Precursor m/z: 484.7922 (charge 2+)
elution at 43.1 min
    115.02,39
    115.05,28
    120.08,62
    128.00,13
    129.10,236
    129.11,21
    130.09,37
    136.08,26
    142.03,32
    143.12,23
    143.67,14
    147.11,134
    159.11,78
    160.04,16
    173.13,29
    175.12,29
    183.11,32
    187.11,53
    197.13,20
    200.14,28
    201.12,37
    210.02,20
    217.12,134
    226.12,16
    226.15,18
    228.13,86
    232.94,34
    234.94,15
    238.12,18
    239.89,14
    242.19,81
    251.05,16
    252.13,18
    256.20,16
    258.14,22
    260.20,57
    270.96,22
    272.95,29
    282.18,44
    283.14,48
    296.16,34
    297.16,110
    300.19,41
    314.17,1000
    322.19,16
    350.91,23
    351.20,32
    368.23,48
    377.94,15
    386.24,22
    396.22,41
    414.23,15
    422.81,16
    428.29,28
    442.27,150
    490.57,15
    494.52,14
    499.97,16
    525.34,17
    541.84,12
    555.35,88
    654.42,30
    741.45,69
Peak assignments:
- y(2) +PT, 217.12
- y(3) +P, 314.17
- y(4) +K, 442.27
- y(5) +I, 555.35
- y(6) +V, 654.42
- y(7) +S, 741.45
- b(2) +GG, 115.05
- b(3) +L, 228.13
- b(5) +SV, 414.23
- y(3)-H2O, 296.16
- b(4)-H2O, 297.16
- b(5)-H2O, 396.22
- a(3), 200.14
- a(5), 386.24
- int(SV-CO), 159.11
- int(LS-CO), 173.13
- int(LS-H2O), 183.11
- int(SV), 187.11
- int(LS), 201.12
- int(KP), 226.15
- int(IK), 242.19
- int(GLS), 258.14
- int(LSV-H2O), 282.18
- int(LSV), 300.19
- int(SVIK), 428.29
Peptide: GGLSVIKPPT 0.99
Modified residues: none | Monoisotopic mass: 967.5702 Da | Precursor mass error: -0.4 ppm | Share of listed intensity explained: 65% | Cleavages seen: 7 of 9 | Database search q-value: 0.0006 | Peptide ends: one end was not made by the enzyme | Order not fixed by the main ion series: P9-T10

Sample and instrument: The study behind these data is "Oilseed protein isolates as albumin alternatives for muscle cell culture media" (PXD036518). Alkaline extraction (pH 12.5), acid precipitation (pH 4.5), resolubilization at pH 7.2, 3 kDa ultrafiltration; DTT/IAA, S-trap trypsin digestion; nanoLC C18 100-min gradient, Orbitrap Exploris 480 DDA. Experimental condition: organism: Glycine max; material: soybean protein isolate; extract: alkaline extraction, acid precipitation, soluble at pH 7.2, ultrafiltration 3 kDa. Proteolytic enzyme: trypsin. Instrument: Orbitrap Exploris 480 (fragmentation by HCD).